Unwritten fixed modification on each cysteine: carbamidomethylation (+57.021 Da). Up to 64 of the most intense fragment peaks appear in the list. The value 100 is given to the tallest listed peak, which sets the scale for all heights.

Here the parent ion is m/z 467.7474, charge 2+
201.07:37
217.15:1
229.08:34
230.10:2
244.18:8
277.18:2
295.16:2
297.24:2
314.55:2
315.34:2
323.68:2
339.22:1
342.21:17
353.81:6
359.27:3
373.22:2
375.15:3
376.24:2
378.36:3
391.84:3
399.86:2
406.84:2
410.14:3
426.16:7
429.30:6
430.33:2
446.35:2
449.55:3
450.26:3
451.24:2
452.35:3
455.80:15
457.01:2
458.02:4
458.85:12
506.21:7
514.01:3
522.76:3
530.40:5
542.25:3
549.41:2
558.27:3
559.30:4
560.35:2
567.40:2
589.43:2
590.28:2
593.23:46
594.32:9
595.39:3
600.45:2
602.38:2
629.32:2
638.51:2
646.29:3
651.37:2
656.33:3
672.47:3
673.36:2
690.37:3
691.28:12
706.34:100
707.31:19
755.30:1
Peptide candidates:
1) DIISFDPK | very strong, 99%
Mods: none | Calculated mass: 933.4807 Da | Precursor mass error: -0.5 ppm | Explained intensity: 70% | Bonds covered: 5 of 7 | Source protein: Heat shock 70 kDa protein 12B (A0A8W8L6T1) | Neutral mass: 933.480 Da | Order taken from the database: D1-I2, P7-K8
Assignments: 201.07 = a2, 229.08 = b2, 244.18 = y2, 342.21 = b3, 359.27 = y3, 429.30 = b4, 430.33 = b4 M+1, 458.85 = p-H2O(2+), 506.21 = y4, 558.27 = b5-H2O, 593.23 = y5, 594.32 = y5 M+1, 691.28 = b6, 706.34 = y6, 707.31 = y6 M+1

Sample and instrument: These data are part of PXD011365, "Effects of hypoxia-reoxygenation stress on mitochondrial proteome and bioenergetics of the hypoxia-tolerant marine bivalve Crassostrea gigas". The specimen is from Magallana gigas. Sample details: material: gill mitochondria; extract: phosphoprotein-enriched mitochondrial proteins. Proteins were subjected to digestion with trypsin. Precursor fragmentation: CID. MS2 resolution: low (0.5 m/z tolerance).